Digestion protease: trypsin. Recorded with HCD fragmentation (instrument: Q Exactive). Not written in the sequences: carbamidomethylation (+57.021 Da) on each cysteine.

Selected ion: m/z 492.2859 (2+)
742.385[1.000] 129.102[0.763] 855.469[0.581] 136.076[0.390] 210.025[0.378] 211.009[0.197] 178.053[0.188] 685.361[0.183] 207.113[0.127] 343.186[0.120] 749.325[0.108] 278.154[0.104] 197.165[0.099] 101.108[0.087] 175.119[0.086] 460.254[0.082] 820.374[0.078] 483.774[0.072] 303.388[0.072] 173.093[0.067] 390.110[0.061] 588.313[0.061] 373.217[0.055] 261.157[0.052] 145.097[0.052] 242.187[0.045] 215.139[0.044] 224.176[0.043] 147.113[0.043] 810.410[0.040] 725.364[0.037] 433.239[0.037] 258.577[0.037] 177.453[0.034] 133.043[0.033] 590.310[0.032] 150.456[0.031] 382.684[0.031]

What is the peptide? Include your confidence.
KLGPQSPTR [0.99]

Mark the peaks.
175.119 [y1], 373.217 [y3], 460.254 [y4], 588.313 [y5], 685.361 [y6], 343.186 [y6++], 742.385 [y7], 855.469 [y8], 242.187 [b2], 725.364 [y7-NH3], 224.176 [b2-H2O], 101.108 [a1], 483.774 [precursor-NH3++]